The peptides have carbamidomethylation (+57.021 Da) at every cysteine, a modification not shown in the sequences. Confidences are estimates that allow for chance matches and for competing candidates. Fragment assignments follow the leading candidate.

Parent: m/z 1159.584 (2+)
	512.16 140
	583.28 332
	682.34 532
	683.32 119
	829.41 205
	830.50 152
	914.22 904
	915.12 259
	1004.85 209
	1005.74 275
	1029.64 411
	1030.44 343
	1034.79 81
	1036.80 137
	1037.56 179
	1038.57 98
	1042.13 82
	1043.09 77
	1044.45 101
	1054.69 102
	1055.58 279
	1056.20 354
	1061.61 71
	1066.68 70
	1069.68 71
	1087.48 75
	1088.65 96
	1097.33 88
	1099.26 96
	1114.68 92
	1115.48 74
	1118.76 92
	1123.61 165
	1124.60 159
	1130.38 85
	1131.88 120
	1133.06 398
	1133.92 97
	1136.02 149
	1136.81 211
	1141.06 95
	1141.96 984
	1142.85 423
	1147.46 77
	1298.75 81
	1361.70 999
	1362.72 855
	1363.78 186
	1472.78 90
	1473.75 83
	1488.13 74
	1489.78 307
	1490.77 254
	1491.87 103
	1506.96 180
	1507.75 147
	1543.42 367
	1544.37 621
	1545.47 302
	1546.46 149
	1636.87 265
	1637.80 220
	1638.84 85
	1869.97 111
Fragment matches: y12 at 1361.70, y13 at 1489.78, y14 at 1636.87, b5 at 512.16, b6 at 583.28, b7 at 682.34, b8 at 829.41, y13-NH3 at 1472.78, b10-NH3 at 1037.56, b7 isotope at 683.32, b10-NH3 isotope at 1038.57, y12 isotope at 1362.72, y13-NH3 isotope at 1473.75, y13 isotope at 1490.77, y14 isotope at 1637.80
Leading candidate: (pyro)-QVSVDAVFQPNEM(ox)IDTIAITK (high, 90%)
Molecular formula: C102H164N24O35S
Share of listed intensity explained: 32%
Bond coverage: 5 of 20
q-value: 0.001
Residues the ladder does not order: Q1-D5, P10-K21

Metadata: The sample was prepared from Chlamydomonas reinhardtii. Recorded for this sample: run type: fraction series; strain: UTEX 2337 (cell wall-less); material: whole cells; extract: nuclear extract (CelLytic PN kit); method: size exclusion fractionation (BioSep-SEC-s4000), Orbitrap Fusion; fraction: 14. The sample was digested using trypsin. Fragment tolerance: 0.5 m/z.